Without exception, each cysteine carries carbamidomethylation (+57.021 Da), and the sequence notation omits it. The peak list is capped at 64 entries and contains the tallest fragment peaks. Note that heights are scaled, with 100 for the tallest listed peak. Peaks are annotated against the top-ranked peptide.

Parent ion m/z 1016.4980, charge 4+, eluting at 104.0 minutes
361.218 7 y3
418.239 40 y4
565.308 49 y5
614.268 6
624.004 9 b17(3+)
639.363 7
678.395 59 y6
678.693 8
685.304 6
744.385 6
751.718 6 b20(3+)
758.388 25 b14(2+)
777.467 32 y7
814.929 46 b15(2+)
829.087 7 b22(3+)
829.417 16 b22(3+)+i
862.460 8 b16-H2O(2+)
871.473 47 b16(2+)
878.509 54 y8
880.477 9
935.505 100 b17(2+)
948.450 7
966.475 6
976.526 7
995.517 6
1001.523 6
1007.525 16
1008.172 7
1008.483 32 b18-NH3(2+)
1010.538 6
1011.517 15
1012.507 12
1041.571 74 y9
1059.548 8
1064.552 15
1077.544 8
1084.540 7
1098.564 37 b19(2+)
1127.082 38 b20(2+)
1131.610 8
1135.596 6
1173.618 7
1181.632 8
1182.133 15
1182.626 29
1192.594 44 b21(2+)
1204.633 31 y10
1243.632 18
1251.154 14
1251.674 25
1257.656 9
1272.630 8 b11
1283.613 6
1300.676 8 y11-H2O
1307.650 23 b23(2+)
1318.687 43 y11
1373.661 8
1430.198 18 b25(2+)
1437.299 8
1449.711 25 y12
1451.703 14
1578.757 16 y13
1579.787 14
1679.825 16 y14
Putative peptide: (+42.01)-AKNPWPNVDAHSGVLLQYYGMTEMNYYTVLFGVSR
Confidence in the match: fairly high, 90%
Mods: acetylation on the N-terminus
Molecular formula: C186H272N46O53S2
Calculated mass: 4061.9444 Da
Matched intensity: 72%
Cleavages seen: 19 of 34
Residues the ladder does not order: A1-H11, S12-V14, V33-R35

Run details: Taxon: Homo sapiens. Sample conditions: material: lung tissue; clinical group: lung adenocarcinoma tumor; method: nanoLC-MS/MS, Q Exactive Plus, data-dependent, label-free. The peptides result from digestion with trypsin. Which fragmentation method? HCD.